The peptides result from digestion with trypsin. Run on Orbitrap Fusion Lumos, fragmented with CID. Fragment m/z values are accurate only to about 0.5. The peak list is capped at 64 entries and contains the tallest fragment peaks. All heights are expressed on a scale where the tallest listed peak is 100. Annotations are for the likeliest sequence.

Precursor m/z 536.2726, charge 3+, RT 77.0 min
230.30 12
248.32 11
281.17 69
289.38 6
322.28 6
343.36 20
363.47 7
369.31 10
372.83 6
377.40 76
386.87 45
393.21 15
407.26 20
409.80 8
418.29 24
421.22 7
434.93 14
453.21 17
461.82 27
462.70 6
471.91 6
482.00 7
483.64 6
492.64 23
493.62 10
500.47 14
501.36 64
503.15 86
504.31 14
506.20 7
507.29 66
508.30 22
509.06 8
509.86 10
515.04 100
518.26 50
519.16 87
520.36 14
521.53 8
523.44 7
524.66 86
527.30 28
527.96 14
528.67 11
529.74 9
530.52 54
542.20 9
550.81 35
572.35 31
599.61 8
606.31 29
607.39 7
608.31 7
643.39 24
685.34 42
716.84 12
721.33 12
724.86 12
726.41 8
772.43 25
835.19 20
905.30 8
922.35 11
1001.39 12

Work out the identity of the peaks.
y2+ at 322.28; b4++ at 343.36; b5++ at 386.87; y3+ at 393.21; y7++ at 418.29; b6-H2O++ at 434.93; y8++ at 461.82; b7++ at 501.36; y4+ at 507.29; y4+ isotope at 508.30; y9++ at 518.26; precursor-H2O+++ at 530.52; b8++ at 550.81; b3+ at 572.35; y5+ at 606.31; y5+ isotope at 607.39; b10++ at 643.39; b4+ at 685.34; b11++ at 716.84; y6+ at 721.33; b5+ at 772.43; y8+ at 922.35; b7+ at 1001.39

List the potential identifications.
[TMT6plex]-VDQLSNDVNAM[Oxidation]R (prob. 0.99)

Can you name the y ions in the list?
y2, y3, y4, y5, y6, y7, y8 and y9.

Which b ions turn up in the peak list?
b3, b4, b5, b7, b8, b10 and b11.

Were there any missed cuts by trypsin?
None.